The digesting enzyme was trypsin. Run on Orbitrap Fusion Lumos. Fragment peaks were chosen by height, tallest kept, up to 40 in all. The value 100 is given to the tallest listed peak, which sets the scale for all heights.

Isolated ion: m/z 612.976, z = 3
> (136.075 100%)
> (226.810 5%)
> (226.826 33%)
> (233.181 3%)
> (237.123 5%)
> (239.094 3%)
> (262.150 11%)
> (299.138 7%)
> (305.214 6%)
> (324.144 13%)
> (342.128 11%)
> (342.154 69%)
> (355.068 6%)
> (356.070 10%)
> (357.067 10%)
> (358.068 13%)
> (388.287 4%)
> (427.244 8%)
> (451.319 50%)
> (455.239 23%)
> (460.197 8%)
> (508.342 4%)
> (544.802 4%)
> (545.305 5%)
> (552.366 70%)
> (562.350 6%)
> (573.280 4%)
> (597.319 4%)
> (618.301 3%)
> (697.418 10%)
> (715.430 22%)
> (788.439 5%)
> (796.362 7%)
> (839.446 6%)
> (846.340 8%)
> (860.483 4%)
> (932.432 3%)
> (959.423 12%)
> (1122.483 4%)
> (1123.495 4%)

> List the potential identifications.
GFHIPEDYYYTK(+304.21) (secure, 99%)

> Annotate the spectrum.
Y immonium: 136.075
whole tag: 305.214
b3-H2O: 324.144
internal PED: 342.128
b3: 342.154
a4: 427.244
y1: 451.319
b4: 455.239
y2: 552.366
y3-H2O: 697.418
y3: 715.430
b7: 796.362
y4-H2O: 860.483
b8: 959.423
b9: 1122.483
b9 isotope: 1123.495

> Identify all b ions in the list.
b3, b4, b7, b8 and b9.

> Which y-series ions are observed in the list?
y1, y2 and y3.